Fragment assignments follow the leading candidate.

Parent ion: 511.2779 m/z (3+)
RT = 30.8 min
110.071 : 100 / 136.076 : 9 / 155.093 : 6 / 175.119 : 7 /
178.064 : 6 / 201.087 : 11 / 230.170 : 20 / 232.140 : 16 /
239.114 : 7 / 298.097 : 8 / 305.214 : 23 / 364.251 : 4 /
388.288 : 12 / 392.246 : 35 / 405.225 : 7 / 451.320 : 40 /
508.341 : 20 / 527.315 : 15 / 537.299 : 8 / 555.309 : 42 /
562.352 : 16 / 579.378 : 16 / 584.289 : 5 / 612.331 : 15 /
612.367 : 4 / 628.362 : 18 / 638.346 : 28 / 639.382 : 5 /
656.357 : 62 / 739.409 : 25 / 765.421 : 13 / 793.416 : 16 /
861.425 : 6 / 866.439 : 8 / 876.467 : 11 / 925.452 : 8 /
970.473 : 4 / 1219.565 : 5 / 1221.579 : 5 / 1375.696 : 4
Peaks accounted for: 110.071 H immonium, 136.076 Y immonium, 239.114 TH internal, 298.097 HC(+57.02) internal, 305.214 tag ion, 364.251 a1, 392.246 b1, 451.320 y1, 527.315 a2, 537.299 b2-H2O, 555.309 b2, 562.352 y2-NH3, 579.378 y2, 628.362 a3, 638.346 b3-H2O, 656.357 b3, 739.409 y3, 765.421 a4, 793.416 b4, 876.467 y4
Best match: (+304.21)-SYTHC(+57.02)QK(+304.21)
Conf.: almost certain
Molecular formula: C54[13C]14H108N14[15N]4O19S
Theoretical neutral mass: 1530.8110 Da
Bond coverage: 6 of 6
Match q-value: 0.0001
From protein: Leukocyte cell-derived chemotaxin 1 (Cnmd, Q9Z1F6)
Protein's organism: Mus musculus
Measured neutral mass: 1530.812 Da

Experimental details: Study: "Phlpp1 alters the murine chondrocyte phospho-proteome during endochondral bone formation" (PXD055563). Source species: Mus musculus. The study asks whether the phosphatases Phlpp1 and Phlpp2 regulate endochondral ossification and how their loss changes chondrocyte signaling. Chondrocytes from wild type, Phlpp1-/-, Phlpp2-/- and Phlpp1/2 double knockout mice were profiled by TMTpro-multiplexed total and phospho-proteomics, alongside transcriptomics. The sample: material: chondrocytes; extract: total protein (unenriched); fraction: 08. Protease used: trypsin. Acquired on Orbitrap Fusion Lumos.